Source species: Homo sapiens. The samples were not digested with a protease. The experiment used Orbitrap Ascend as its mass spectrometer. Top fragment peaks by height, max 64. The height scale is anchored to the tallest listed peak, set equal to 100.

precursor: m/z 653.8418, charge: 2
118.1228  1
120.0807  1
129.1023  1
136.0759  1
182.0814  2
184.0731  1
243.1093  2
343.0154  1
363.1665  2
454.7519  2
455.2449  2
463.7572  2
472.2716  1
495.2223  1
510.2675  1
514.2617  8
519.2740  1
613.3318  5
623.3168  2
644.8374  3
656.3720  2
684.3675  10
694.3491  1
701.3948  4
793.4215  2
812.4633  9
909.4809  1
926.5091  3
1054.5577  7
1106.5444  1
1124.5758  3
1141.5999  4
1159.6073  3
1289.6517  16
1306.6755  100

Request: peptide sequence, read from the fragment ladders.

Neutral precursor mass: 1305.669 Da, from m/z 653.8418 at charge 2+.

We read the y series from the C-terminus, starting from water plus a proton (19.018):
y ion 495.2223: +476.2045 = an unresolved gap
y ion 623.3168: +128.0945 = K
y ion 694.3491: +71.0323 = A
y ion 793.4215: +99.0724 = V
Step from the last y ion to MH+: 513.25 = an unresolved gap

The b ions, taken from the N-terminus, build up from a proton (1.007):
b ion 514.2617: +513.2544 = an unresolved gap
b ion 613.3318: +99.0701 = V
b ion 684.3675: +71.0357 = A
b ion 812.4633: +128.0958 = K
b ion 926.5091: +114.0458 = N
b ion 1054.5577: +128.0486 = Q
b ion 1141.5999: +87.0422 = S
MH+ minus water minus the last b ion: 147.07 = F

Result: <513.2544>VAKNQSF, incomplete where a mass is shown.

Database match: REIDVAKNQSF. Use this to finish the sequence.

The gap of 513.2544 is REID, calculated 513.255.
Calculated mass 1305.668 Da; observed 1305.669 Da.

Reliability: very high, 99%
Peak annotations: 120.0807 is Imm-F, 363.1665 is y3-H2O, 454.7519 is b8-H2O^2+, 455.2449 is b8-NH3^2+, 463.7572 is b8^2+, 495.2223 is y4, 514.2617 is b4, 519.2740 is b9-NH3^2+, 613.3318 is b5, 623.3168 is y5, 644.8374 is parent-H2O^2+, 656.3720 is a6, 684.3675 is b6, 694.3491 is y6, 793.4215 is y7, 812.4633 is b7, 909.4809 is b8-NH3, 926.5091 is b8, 1054.5577 is b9, 1124.5758 is b10-NH3, 1141.5999 is b10, 1306.6755 is parent